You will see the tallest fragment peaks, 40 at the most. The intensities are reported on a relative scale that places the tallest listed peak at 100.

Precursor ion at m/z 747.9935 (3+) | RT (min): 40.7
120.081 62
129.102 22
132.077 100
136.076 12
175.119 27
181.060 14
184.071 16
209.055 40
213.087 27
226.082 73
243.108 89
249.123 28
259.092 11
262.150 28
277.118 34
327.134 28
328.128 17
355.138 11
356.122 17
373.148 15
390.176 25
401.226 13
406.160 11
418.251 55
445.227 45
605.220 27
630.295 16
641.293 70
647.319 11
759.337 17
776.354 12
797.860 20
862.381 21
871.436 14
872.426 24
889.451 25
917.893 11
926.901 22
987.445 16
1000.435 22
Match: NQFEETPDNYDLENDRSR - confident
PTMs: none
Precursor mass error: +0.7 ppm
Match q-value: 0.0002
Precursor neutral mass: 2240.959 Da
Order taken from the database: N1-Q2, T6-D8, N9-D11, L12-E13, N14-D15
Annotated peaks: 120.08 Imm-F, 136.08 Imm-Y, 175.12 y1, 213.09 PD internal, 226.08 b2-NH3, 243.11 b2, 249.12 FE-CO internal, 259.09 EE internal, 262.15 y2, 277.12 FE internal, 373.15 b3-NH3, 390.18 b3, 401.23 y3-NH3, 406.16 FEE internal, 418.25 y3, 445.23 y7^2, 605.22 PDNYD internal, 630.30 y5-NH3, 641.29 y10^2, 647.32 y5, 759.34 y6-NH3, 797.86 y13^2, 862.38 y14^2, 871.44 y7-H2O, 872.43 y7-NH3, 889.45 y7, 917.89 y15-H2O^2, 926.90 y15^2, 987.45 y8-NH3, 1000.44 y16^2

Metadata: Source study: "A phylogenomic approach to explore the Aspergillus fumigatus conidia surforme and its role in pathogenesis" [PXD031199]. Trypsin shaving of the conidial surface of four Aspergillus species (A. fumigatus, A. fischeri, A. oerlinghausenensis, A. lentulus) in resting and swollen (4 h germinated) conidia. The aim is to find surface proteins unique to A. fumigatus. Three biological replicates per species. Experimental condition: material: conidial surface peptides (trypsin shaving); medium: potato dextrose agar. Digested with trypsin. Spectra from Q Exactive HF.